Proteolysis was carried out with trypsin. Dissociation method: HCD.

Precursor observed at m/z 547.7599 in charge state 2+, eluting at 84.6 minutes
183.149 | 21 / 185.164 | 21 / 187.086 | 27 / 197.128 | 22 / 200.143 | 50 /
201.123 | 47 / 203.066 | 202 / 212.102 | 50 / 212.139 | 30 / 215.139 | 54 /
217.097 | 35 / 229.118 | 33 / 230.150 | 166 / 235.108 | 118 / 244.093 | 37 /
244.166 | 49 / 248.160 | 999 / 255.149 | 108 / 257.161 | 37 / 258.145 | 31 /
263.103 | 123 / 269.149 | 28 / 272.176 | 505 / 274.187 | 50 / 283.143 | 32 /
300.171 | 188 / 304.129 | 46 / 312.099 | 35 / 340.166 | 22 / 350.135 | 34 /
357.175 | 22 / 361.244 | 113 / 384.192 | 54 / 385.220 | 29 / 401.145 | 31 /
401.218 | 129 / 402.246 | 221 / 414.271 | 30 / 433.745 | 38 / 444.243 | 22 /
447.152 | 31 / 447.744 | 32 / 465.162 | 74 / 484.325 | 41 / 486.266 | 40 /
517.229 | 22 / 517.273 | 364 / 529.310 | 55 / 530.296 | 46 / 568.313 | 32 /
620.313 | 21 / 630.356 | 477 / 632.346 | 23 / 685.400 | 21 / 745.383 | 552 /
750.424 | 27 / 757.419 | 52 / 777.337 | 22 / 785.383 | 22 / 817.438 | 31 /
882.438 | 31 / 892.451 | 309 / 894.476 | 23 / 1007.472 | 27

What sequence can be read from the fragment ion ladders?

Precursor neutral mass is 1093.505 Da (m/z 547.7599, charge state 2+).

Beginning at water plus a proton (19.018), read the y ions from the C-terminus:
y2 274.187: +255.169 = maybe R + V; order not shown
y3 402.246: +128.059 = Q
y4 517.273: +115.027 = D
y5 630.356: +113.083 = L/I
y6 745.383: +115.027 = D
y7 892.451: +147.068 = F
y8 1007.472: +115.021 = D
MH+ exceeds the last y ion by 87.04, corresponding to S

For the b series, read from the N-terminus and start from a proton (1.007):
b2 203.066: +202.059 = maybe A + M, or C + V, or D + S; order not shown
b3 350.135: +147.069 = F
b4 465.162: +115.027 = D

Result: SDFDLDQ<255.169>, incomplete where a mass is shown. L is written for L/I.

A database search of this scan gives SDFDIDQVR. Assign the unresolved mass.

The gap of 255.169 is VR, calculated 255.170.
Calculated mass 1093.504 Da; observed 1093.505 Da.

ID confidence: very strong, 99%
Peaks accounted for: 745.383: y6 | 630.356: y5 | 517.273: y4 | 892.451: y7 | 402.246: y3 | 203.066: b2 | 465.162: b4 | 274.187: y2 | 257.161: y2-NH3 | 350.135: b3 | 447.152: b4-H2O | 385.220: y3-NH3 | 1007.472: y8 | 357.175: IDQ internal
Apparently also in the isolation window: RITDLTGHLQQHPK, charge 3, m/z 548.64; its peaks: 244.166: y2 | 486.266: b4 | 750.424: y6 | 757.419: b7 | 894.476: b8